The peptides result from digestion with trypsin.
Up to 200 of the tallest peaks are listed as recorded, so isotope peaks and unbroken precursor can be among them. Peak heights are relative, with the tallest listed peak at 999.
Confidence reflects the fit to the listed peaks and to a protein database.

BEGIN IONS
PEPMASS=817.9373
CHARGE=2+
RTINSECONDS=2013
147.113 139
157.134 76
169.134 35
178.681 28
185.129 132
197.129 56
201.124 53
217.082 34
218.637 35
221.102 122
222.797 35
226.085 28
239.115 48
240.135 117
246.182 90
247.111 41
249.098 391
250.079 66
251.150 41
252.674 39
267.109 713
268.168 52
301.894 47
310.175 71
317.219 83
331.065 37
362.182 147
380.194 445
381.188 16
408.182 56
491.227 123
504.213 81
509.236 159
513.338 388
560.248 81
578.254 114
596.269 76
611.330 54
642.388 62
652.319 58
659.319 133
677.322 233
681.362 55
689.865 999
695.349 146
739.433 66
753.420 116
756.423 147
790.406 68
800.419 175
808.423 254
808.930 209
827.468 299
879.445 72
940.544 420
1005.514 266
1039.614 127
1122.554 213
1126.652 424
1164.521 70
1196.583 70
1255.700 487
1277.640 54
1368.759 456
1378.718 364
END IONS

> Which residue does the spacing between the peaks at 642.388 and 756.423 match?
Peak-to-peak difference 114.035; matches asparagine (N), residue mass 114.043.

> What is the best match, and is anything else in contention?
EHLESVLANEPVAVK 0.99

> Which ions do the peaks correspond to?
147.113: y1
157.134: internal LA-CO
169.134: internal PV-CO
185.129: internal LA
197.129: internal PV
217.082: internal ES
239.115: a2
246.182: y2
249.098: b2-H2O
251.150: internal HL
267.109: b2
268.168: internal PVA
317.219: y3
362.182: b3-H2O
380.194: b3
491.227: b4-H2O
509.236: b4
513.338: y5
578.254: b5-H2O
596.269: b5
642.388: y6
677.322: b6-H2O
695.349: b6
753.420: y14^2
756.423: y7
790.406: b7-H2O
808.423: b7
827.468: y8
879.445: b8
940.544: y9
1039.614: y10
1122.554: b10
1126.652: y11
1255.700: y12
1368.759: y13

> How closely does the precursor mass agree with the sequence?
The deviation from the calculated m/z of 817.9410 is -4.6 ppm.

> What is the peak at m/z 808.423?
The peak at m/z 808.423 belongs to b7, i.e. the first 7 residues (EHLESVL), charge 1+.